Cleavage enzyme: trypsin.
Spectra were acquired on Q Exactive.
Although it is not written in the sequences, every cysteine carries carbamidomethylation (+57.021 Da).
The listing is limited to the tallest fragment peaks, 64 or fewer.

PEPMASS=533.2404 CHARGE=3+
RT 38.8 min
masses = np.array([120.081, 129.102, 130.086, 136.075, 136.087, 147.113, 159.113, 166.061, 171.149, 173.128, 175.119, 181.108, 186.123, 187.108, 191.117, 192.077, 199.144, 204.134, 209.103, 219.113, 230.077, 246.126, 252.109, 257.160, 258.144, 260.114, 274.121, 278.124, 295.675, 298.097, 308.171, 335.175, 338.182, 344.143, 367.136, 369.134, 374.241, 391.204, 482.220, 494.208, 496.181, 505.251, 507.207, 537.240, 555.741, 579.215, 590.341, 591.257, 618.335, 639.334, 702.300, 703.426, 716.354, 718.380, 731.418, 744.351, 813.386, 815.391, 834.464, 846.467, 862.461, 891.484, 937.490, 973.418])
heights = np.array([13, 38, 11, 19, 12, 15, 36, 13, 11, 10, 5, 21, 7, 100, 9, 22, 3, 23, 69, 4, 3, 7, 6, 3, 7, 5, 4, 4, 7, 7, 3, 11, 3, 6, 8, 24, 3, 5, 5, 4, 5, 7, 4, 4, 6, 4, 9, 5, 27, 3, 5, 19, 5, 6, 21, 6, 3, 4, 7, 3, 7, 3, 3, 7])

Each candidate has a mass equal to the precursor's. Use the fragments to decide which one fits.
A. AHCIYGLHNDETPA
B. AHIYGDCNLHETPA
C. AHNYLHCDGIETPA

The answer is A. b and y ions that find a matching peak: 7 for A, 3 for B and 3 for C.

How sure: 0.99
Matched peaks:
imm(Y): 136.075
a2+: 181.108
y2+: 187.108
b2+: 209.103
internal GLH: 308.171
internal HND: 367.136
b3+: 369.134
b4+: 482.220
internal CIYG: 494.208
internal HNDE: 496.181
b10++: 591.257
b6+: 702.300
b7+: 815.391